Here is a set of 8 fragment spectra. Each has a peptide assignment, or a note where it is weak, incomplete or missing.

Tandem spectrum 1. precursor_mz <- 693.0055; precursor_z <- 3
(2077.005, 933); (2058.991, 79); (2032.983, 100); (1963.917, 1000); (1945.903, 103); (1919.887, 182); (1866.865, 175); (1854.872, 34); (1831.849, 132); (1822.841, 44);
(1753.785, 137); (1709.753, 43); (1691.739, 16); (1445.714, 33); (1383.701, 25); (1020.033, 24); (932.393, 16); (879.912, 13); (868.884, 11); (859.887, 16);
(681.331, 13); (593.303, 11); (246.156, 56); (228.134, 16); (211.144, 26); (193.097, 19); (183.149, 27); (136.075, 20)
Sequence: IPLSQEEITLQGHAFEAR with a calcium ion in place of two protons (+37.947 Da); the site is not settled (low)
Interpreted peaks:
m/z 246.156: y2
m/z 593.303: y5
m/z 1753.785: y15
m/z 1866.865: y16
m/z 1963.917: y17
m/z 211.144: b2
m/z 1831.849: b16
m/z 868.884: y15-NH3++
m/z 1945.903: y17-H2O
m/z 183.149: a2
m/z 2077.005: prec

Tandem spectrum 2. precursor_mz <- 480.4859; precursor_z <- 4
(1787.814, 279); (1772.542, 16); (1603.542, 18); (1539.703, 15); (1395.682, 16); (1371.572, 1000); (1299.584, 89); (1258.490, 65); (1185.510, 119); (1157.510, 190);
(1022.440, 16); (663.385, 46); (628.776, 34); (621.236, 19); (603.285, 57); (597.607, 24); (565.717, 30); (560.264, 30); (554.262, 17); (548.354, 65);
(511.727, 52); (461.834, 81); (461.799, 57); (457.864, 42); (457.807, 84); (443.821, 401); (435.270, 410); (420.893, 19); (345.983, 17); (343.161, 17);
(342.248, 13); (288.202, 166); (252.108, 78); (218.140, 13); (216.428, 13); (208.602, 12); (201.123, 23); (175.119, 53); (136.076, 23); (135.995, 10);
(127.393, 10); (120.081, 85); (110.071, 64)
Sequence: IQEGVESLAGYADIFLR and a calcium ion in place of two protons (+37.947 Da), position not fixed by the fragments (low)
Interpreted peaks:
m/z 175.119: y1
m/z 288.202: y2
m/z 435.270: y3
m/z 218.140: y3++
m/z 548.354: y4
m/z 663.385: y5
m/z 1022.440: b10
m/z 1185.510: b11
m/z 1371.572: b13
m/z 1787.814: y16-H2O
m/z 1157.510: a11
m/z 201.123: SL internal
m/z 120.081: immonium F
m/z 136.076: immonium Y

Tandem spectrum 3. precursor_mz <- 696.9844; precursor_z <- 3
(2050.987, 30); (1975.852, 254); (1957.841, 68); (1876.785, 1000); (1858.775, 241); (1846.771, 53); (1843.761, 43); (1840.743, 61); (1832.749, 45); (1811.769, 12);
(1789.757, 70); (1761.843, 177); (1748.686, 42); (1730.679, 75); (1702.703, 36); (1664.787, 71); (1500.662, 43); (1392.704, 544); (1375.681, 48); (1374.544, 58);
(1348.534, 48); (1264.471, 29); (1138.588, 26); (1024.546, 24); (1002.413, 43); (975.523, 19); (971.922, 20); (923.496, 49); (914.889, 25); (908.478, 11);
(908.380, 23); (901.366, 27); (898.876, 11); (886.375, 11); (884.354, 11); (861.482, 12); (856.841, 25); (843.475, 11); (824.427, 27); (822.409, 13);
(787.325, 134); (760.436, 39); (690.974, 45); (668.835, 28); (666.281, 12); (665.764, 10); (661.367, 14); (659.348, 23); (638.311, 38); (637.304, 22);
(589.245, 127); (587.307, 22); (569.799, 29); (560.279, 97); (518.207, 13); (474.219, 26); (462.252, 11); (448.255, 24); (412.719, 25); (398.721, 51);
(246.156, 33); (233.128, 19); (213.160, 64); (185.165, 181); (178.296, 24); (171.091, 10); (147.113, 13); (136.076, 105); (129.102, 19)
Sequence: IVSSSDVGHDEYSTQSLVK + a calcium ion in place of two protons (+37.947 Da) (site open) (very low)
Interpreted peaks:
m/z 147.113: y1
m/z 1789.757: y16
m/z 1876.785: y17
m/z 1975.852: y18
m/z 213.160: b2
m/z 518.207: b10++
m/z 1730.679: b16
m/z 1843.761: b17
m/z 971.922: b18++
m/z 129.102: y1-H2O
m/z 908.478: y8-NH3
m/z 886.375: y16-H2O++
m/z 1858.775: y17-H2O
m/z 1957.841: y18-H2O
m/z 856.841: b16-H2O++
m/z 185.165: a2
m/z 690.974: prec-H2O+++
m/z 136.076: immonium Y

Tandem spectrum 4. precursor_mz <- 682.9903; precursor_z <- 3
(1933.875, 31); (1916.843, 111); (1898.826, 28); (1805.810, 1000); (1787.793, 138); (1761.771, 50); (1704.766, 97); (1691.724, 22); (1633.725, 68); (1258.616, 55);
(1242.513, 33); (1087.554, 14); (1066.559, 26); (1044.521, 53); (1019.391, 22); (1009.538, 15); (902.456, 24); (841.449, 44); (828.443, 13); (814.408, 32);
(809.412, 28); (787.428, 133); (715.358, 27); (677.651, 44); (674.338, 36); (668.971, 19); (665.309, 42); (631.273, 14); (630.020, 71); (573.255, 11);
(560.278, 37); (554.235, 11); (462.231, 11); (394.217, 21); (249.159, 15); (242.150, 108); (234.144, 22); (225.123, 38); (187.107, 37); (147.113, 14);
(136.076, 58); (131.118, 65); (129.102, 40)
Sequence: LQTASDESYKDPTNIQSK and a sodium ion in place of a proton (+21.982 Da), position not fixed by the fragments (low)
Interpreted peaks:
m/z 147.113: y1
m/z 234.144: y2
m/z 787.428: y7
m/z 394.217: y7++
m/z 902.456: y8
m/z 1633.725: y14
m/z 1704.766: y15
m/z 1805.810: y16
m/z 1933.875: y17
m/z 242.150: b2
m/z 573.255: b10++
m/z 129.102: y1-H2O
m/z 1787.793: y16-H2O
m/z 1916.843: y17-NH3
m/z 225.123: b2-NH3
m/z 1242.513: b11-H2O
m/z 136.076: immonium Y

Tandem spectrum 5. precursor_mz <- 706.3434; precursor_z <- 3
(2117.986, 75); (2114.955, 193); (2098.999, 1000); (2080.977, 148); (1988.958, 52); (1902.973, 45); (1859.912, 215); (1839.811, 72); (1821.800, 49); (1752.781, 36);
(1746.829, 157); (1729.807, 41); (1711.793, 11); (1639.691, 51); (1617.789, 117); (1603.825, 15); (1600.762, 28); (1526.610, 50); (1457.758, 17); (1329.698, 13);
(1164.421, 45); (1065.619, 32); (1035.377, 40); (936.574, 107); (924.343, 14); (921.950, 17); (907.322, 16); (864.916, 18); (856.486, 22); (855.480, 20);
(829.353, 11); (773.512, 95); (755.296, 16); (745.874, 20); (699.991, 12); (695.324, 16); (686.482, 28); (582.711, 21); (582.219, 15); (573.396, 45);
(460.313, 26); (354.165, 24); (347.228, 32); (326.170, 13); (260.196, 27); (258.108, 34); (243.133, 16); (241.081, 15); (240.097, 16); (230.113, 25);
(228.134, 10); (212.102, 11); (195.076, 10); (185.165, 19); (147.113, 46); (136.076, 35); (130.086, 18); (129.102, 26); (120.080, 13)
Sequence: no peptide assigned

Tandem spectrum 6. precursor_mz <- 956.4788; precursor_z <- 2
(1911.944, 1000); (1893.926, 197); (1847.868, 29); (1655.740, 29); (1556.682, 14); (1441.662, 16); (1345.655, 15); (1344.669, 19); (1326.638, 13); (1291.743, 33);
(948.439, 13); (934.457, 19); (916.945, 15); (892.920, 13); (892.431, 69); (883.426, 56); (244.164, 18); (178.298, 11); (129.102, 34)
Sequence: KKVDDDLGTIESLEEAK with a sodium ion in place of a proton (+21.982 Da); the site is not settled (low)
Interpreted peaks:
m/z 1326.638: y12
m/z 1441.662: y13
m/z 1556.682: y14
m/z 892.431: y16++
m/z 883.426: b16++
m/z 129.102: y1-H2O
m/z 1911.944: prec

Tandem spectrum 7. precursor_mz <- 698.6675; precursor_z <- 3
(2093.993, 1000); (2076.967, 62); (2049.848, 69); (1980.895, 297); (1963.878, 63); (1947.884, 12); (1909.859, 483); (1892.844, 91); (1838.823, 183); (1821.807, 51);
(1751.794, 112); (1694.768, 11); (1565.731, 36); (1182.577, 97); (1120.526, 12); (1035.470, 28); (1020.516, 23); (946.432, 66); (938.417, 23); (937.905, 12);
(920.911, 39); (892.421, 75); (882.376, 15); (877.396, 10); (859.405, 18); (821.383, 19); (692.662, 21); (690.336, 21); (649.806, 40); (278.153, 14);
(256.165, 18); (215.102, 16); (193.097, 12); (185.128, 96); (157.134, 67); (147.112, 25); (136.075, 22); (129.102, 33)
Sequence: LAASGEGGLQELSGHFENQK with a sodium ion in place of a proton (+21.982 Da) (unlocalised) (high)
Species: Homo sapiens
Interpreted peaks:
m/z 147.112: y1
m/z 859.405: y7
m/z 946.432: y8
m/z 1565.731: y14
m/z 1694.768: y15
m/z 1751.794: y16
m/z 1838.823: y17
m/z 1909.859: y18
m/z 1980.895: y19
m/z 185.128: b2
m/z 256.165: b3
m/z 1035.470: b11
m/z 1947.884: b19
m/z 129.102: y1-H2O
m/z 1821.807: y17-NH3
m/z 1892.844: y18-NH3
m/z 1963.878: y19-NH3
m/z 157.134: a2
m/z 692.662: prec-H2O+++
m/z 2093.993: prec

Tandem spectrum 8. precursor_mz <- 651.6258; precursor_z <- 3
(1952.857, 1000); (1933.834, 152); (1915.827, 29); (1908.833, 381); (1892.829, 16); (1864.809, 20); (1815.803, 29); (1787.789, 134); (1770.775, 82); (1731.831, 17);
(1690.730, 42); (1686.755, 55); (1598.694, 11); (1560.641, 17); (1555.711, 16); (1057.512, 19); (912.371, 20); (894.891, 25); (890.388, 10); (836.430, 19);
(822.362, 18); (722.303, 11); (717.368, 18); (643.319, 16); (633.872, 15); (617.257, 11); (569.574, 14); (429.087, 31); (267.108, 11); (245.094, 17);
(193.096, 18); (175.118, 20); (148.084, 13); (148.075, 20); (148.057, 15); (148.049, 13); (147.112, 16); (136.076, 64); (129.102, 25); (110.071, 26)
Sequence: HEMPPHIYAITDTAYR plus a calcium ion in place of two protons (+37.947 Da), site not determined (very low)
Interpreted peaks:
m/z 175.118: y1
m/z 1555.711: y13
m/z 1686.755: y14
m/z 1815.803: y15
m/z 267.108: b2
m/z 722.303: b12++
m/z 1952.857: prec
m/z 110.071: immonium H
m/z 136.076: immonium Y

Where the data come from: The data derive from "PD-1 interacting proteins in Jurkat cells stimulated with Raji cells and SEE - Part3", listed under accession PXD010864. This one is from Homo sapiens. Proteins were proteolysed with trypsin. The data come from Orbitrap Fusion Lumos. Charge deconvolution was applied to those fragments whose charge was readable.